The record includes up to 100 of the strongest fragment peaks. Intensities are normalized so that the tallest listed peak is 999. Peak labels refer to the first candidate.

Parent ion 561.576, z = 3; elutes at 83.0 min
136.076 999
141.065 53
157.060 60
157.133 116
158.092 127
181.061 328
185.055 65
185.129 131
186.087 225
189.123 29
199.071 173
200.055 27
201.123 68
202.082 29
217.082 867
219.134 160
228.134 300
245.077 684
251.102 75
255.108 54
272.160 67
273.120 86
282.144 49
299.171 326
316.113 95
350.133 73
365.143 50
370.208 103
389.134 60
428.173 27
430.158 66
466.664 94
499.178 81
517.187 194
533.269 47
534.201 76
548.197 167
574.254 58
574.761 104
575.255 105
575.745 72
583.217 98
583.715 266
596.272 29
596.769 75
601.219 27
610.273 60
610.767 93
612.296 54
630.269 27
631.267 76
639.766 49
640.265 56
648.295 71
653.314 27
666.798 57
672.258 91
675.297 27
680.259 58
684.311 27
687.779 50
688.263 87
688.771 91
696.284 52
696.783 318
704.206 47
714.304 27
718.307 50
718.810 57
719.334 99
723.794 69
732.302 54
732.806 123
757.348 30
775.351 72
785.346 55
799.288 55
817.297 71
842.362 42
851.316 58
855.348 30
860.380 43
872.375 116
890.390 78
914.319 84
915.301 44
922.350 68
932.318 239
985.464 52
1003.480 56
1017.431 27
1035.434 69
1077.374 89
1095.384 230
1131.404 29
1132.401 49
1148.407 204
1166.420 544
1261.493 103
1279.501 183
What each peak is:
y2+ 219.134
y8+ 890.390
y9+ 1003.480
b2+ 245.077
b3+ 316.113
b4+ 430.158
b5+ 517.187
b6+ 680.259
b8+ 932.318
b9+ 1095.384
b10+ 1166.420
b11+ 1279.501
y2-H2O+ 201.123
y3-H2O+ 272.160
y8-H2O+ 872.375
y9-H2O+ 985.464
b5-H2O+ 499.178
b8-H2O+ 914.319
b8-NH3+ 915.301
b9-H2O+ 1077.374
b10-H2O+ 1148.407
b11-H2O+ 1261.493
a2+ 217.082
AI-CO internal 157.133
AN-CO internal 158.092
AI internal 185.129
AN internal 186.087
NS internal 202.082
IN internal 228.134
SY internal 251.102
ANS-H2O internal 255.108
ANS internal 273.120
AIN internal 299.171
NSY internal 365.143
AINA internal 370.208
Imm-Y 136.076
Putative peptide: DEANSYLDYAINALS with an aluminium ion in place of three protons (+23.958 Da); the site is not settled (prob. 0.90)
Species: Synechocystis sp.; Precursor neutral mass: 1681.706 Da

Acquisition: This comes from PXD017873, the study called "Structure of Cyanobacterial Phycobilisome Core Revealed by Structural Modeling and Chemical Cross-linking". Species sampled: Synechocystis sp. PCC 6803 substr. GT-S. Recorded for this sample: treatment: BS3 chemical cross-linking. Enzymatic digestion was performed using trypsin. Source instrument: Q Exactive HF.